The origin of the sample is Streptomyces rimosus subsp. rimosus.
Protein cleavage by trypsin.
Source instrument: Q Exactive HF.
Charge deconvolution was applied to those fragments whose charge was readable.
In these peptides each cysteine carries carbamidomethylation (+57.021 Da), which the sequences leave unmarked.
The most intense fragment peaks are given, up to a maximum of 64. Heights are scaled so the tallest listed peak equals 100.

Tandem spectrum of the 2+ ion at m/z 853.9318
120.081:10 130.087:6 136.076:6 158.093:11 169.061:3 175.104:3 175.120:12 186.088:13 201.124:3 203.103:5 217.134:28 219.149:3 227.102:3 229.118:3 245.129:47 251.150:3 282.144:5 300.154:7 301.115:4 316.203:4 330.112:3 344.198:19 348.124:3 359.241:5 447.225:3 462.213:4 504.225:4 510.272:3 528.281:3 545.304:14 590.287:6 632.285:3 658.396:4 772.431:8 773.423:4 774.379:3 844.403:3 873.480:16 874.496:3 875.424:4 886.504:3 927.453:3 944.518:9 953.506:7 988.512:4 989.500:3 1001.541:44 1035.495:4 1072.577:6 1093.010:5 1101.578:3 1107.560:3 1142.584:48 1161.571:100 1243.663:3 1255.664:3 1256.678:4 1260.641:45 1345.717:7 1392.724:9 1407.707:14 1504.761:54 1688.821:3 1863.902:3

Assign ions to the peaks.
imm F 120.081, y1-17 158.093, y1 175.120, b2 203.103, int PF-28 217.134, int PF 245.129, b3-18 282.144, b3 300.154, int PFV 344.198, y3 359.241, b4 447.225, int PFVC 504.225, b5-18 528.281, y5 545.304, int PFVCGA 632.285, y6 658.396, y7 772.431, y8 873.480, y9 944.518, y10 1001.541, y11 1161.571, y12 1260.641, y13 1407.707, y14 1504.761

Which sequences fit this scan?
- TTPFVCGATNLGEALR (confident)

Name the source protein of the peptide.
Pyridoxal 5'-phosphate synthase subunit PdxS (pdxS, A0ABY3ZAM8), residues 137 to 152.